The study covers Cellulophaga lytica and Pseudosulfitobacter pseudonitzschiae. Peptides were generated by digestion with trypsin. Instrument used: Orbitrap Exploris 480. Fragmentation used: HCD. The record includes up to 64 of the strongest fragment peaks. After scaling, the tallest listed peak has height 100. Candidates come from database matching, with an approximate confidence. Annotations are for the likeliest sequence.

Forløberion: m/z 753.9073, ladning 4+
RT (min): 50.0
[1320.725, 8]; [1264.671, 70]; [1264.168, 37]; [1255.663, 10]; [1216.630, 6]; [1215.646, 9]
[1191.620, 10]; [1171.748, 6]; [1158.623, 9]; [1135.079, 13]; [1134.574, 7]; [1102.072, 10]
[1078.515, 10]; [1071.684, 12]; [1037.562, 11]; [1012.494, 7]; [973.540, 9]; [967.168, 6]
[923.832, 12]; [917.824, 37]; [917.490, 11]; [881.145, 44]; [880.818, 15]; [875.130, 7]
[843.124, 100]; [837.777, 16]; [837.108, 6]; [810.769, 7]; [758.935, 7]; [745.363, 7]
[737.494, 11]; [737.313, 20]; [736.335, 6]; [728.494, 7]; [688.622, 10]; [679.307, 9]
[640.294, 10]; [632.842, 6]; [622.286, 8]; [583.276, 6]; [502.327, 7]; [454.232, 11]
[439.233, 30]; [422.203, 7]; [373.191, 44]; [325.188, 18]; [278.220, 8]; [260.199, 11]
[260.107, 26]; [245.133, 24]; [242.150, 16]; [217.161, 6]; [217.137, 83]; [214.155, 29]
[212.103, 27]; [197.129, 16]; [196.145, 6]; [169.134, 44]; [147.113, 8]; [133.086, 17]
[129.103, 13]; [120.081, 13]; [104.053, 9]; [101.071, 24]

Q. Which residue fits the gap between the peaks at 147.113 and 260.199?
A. Difference 113.086, in line with leucine or isoleucine (L/I) (residue mass 113.084).

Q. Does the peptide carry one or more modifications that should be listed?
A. The answer is no.

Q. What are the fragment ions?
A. 147.113 is y1 | 260.199 is y2 | 502.327 is y4 | 728.494 is y6 | 1071.684 is y9 | 1037.562 is y17++ | 1102.072 is y18++ | 1158.623 is y19++ | 1215.646 is y20++ | 810.769 is y20+++ | 1264.168 is y21++ | 843.124 is y21+++ | 1320.725 is y22++ | 880.818 is y22+++ | 967.168 is y24+++ | 245.133 is b2 | 373.191 is b3 | 837.777 is b21+++ | 129.103 is y1-H2O | 1255.663 is y21-NH3++ | 217.137 is a2 | 325.188 is internal-LPN | 454.232 is internal-PNIE | 583.276 is internal-PNIEE | 101.071 is Q immonium | 104.053 is M immonium | 881.145 is y22+++ isotope | 1264.671 is y21++ isotope

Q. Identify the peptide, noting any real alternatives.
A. IMQLPNIEEKWDSEEVTNKIIELLK - very high

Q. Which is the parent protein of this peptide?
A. Kynurenine 3-monooxygenase (kmo, F0RAN6, Cellulophaga lytica), residues 423 to 447.

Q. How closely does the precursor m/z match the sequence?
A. Computed m/z 753.9045, giving +3.7 ppm error.